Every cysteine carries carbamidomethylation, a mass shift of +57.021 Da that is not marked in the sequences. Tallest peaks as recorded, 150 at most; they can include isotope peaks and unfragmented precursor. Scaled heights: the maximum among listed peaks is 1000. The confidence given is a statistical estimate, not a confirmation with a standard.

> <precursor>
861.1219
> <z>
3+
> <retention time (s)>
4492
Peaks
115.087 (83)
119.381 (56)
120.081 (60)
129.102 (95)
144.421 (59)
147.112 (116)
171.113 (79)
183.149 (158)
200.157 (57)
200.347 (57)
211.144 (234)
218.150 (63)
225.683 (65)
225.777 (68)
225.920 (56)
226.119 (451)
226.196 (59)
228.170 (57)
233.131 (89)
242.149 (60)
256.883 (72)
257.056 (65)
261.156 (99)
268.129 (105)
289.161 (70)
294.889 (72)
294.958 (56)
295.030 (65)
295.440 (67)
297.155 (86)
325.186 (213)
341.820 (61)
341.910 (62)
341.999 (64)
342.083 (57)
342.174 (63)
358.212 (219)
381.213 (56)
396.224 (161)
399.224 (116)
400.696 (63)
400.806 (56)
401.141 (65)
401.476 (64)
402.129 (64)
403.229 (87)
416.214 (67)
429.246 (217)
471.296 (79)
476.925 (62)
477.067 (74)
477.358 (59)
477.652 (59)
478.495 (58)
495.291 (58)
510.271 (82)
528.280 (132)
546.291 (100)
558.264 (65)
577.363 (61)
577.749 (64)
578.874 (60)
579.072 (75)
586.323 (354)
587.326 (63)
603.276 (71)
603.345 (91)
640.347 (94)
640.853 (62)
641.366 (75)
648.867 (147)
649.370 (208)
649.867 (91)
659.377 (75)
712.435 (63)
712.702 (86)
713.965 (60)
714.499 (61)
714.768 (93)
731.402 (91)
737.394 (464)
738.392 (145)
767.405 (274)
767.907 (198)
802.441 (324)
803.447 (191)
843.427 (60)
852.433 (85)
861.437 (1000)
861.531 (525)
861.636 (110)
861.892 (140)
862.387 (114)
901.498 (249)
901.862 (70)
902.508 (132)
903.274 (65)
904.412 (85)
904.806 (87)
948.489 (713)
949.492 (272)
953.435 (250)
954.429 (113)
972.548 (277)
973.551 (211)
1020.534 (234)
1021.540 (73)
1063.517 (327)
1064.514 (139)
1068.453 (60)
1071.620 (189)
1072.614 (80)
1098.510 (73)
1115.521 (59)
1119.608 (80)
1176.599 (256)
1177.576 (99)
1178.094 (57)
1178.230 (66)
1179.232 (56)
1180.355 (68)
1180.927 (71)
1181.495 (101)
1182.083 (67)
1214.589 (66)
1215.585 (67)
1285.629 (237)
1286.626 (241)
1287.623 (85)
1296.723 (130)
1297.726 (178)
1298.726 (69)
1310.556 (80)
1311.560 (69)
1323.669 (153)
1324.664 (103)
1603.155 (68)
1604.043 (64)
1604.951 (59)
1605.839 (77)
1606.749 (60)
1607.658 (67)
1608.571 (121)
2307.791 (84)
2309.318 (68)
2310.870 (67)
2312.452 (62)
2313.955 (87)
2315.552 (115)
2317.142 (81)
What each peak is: y1-H2O 129.102; y1 147.112; y2 218.150; int(AVA) 242.149; int(APQ) 297.155; int(PQV) 325.186; int(VAPQ) 396.224; y4 403.229; b4 416.214; int(PQVAV) 495.291; b11++ 558.264; y6-NH3 586.323; y6-NH3 iso1 587.326; y6 603.345; y13-NH3++ 640.347; y13-NH3++ iso1 640.853; y13++ 648.867; y13++ iso1 649.370; y13++ iso2 649.867; y7 731.402; y8 802.441; y8 iso1 803.447; y10 972.548; y10 iso1 973.551; y11 1071.620; y11 iso1 1072.614; b11 1115.521; b12 1214.589; b12 iso1 1215.585; b13 1285.629; b13 iso1 1286.626; b13 iso2 1287.623; y13 1296.723; y13 iso1 1297.726; y13 iso2 1298.726
Top hit: SKAEPVTEDASVAPQVAVAQSLNAAK
Est. probability: 99%
PTMs: none | Theoretical neutral mass: 2580.3395 Da | Source protein: Translation initiation factor 4F, ribosome/mRNA-bridging subunit (EIF-4G) (A0A0F7SGR1) | Organism: Phaffia rhodozyma | Precursor neutral mass: 2580.344 Da | Stretches of unproven order: S1-E4, P5-S11, P14-Q15, A17-V18, S21-L22, N23-A24
Likely co-fragmented peptide: TSPLFIDPNPPNPANK [z=2] - y2 261.156; b4 399.224; y4 429.246; b5 546.291; b6 659.377; y7 737.394; y9 948.489; y10 1063.517; y11 1176.599; y12 1323.669

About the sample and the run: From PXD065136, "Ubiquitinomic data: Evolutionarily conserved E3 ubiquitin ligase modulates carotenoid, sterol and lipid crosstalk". Organism(s): Phaffia rhodozyma. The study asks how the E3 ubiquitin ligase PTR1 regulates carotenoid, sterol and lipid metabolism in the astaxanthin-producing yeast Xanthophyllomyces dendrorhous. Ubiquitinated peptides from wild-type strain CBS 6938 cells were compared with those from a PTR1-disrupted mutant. Sample conditions: strain: CBS 6938; material: cells; time: 12 h culture; extract: K-ε-GG ubiquitin remnant peptide enrichment. Digestion of the proteins employed trypsin. Recorded with HCD fragmentation (instrument: Q Exactive HF-X).